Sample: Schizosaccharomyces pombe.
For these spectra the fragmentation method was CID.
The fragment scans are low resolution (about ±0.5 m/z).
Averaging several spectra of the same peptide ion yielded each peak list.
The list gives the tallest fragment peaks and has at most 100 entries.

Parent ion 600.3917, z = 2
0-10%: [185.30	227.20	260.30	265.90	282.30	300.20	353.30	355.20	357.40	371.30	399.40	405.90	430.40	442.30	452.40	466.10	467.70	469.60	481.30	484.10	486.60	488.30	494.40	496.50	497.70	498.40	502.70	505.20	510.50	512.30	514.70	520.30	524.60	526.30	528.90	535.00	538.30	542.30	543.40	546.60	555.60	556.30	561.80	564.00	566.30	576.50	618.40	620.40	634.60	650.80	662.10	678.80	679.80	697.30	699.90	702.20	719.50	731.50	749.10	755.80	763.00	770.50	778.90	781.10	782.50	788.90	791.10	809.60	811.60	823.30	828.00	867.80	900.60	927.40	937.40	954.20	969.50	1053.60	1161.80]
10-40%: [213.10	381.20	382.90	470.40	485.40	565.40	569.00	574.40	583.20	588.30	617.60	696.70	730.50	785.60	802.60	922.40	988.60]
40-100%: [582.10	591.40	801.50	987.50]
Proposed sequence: IVSVALPFLLK (confident)
Molecular formula: C60H102N12O13
Theoretical neutral mass: 1198.7689 Da
Bond coverage: 8 of 10
From protein: Proteasome component ecm29 (ecm29, Q9P7H8)
Location: 1162-1172
Taxon: Schizosaccharomyces pombe
Order not fixed by the main ion series: I1-V2, F8-L9
Annotated peaks:
- 185.30: a2
- 213.10: b2
- 260.30: y2
- 282.30: b3-18
- 300.20: b3
- 355.20: y3-18
- 371.30: a4
- 381.20: b4-18
- 452.40: b5-18
- 470.40: b5
- 485.40: y9-18^2
- 520.30: y4
- 565.40: b6-18
- 566.30: b6-18+i
- 591.40: precursor-18^2
- 617.60: y5
- 618.40: y5+i
- 730.50: y6
- 731.50: y6+i
- 801.50: y7
- 802.60: y7+i
- 809.60: b8-18
- 900.60: y8
- 922.40: b9-18
- 969.50: y9-18
- 987.50: y9
- 988.60: y9+i
- 1053.60: b10